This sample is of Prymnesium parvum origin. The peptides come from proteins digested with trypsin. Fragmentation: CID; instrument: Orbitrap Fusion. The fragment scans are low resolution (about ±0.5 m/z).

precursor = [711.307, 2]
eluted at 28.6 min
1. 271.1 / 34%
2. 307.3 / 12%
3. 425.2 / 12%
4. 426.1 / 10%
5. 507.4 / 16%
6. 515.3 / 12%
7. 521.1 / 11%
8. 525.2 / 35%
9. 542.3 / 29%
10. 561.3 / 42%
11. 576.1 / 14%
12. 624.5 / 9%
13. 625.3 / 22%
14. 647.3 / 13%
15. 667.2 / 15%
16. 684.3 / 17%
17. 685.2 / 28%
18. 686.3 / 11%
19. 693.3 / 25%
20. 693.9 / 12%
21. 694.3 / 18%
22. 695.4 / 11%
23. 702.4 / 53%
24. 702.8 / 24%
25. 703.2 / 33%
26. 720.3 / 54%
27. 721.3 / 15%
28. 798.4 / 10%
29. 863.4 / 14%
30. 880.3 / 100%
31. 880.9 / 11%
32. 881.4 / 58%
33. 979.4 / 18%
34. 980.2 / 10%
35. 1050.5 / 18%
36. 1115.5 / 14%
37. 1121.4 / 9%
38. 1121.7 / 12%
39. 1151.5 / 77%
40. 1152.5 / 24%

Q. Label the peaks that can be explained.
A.
880.3: y7+
1151.5: y10+
720.3: y6+
271.1: b3+
542.3: b6+
1152.5: y10+ M+1
979.4: y8+
1050.5: y9+
684.3: b7-H2O+
721.3: y6+ M+1
863.4: y7-NH3+
1115.5: b11+
425.2: b5-H2O+
307.3: y2+

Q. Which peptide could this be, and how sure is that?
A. {"NGVTAVC(+57.02)PSNDC(+57.02)K": "confident, 99%"}

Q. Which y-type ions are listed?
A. y2, y6, y7, y8, y9 and y10.

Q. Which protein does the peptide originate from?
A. Cilia- and flagella-associated protein 52 (AB1Y20_020714, A0AB34JYV6), residues 425 to 437.

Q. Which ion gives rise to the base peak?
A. m/z 880.3 is assigned as y7+, that is, the last 7 residues (CPSNDCK), charge 1+.